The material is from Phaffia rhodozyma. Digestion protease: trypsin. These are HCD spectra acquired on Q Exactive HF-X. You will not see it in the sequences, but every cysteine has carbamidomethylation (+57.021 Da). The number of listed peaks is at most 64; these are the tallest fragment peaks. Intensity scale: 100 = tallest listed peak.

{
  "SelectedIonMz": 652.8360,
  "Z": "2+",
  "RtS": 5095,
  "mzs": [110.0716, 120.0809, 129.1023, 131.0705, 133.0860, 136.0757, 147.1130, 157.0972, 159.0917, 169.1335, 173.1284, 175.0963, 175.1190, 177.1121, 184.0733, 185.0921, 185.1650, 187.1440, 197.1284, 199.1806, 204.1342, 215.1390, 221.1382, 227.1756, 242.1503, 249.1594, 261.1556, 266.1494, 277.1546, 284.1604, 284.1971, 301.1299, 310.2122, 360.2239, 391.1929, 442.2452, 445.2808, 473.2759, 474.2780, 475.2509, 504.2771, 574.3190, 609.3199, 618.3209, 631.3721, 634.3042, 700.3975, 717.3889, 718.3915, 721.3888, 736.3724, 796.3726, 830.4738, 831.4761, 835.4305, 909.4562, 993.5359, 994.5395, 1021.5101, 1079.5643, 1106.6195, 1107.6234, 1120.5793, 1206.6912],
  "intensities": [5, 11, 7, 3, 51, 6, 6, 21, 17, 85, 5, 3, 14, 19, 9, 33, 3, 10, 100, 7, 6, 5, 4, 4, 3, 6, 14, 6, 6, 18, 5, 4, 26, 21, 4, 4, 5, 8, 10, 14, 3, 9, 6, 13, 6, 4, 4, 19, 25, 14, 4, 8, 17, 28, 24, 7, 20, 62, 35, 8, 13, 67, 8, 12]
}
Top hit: SPVWNFVDVGGK
Conf.: 0.99
Competing matches: none close
Chemical formula: C61H89N15O17
Calculated monoisotopic mass: 1303.6561 Da
Matched intensity: 27%
Species: Phaffia rhodozyma
Order taken from the database: none
Peak annotations:
147.1130  y1
204.1342  y2
261.1556  y3
360.2239  y4
475.2509  y5
574.3190  y6
721.3888  y7
835.4305  y8
1021.5101  y9
1120.5793  y10
609.3199  y11²⁺
185.0921  b2
284.1604  b3
129.1023  y1-H2O
266.1494  b3-H2O
157.0972  a2
120.0809  imm F
159.0917  imm W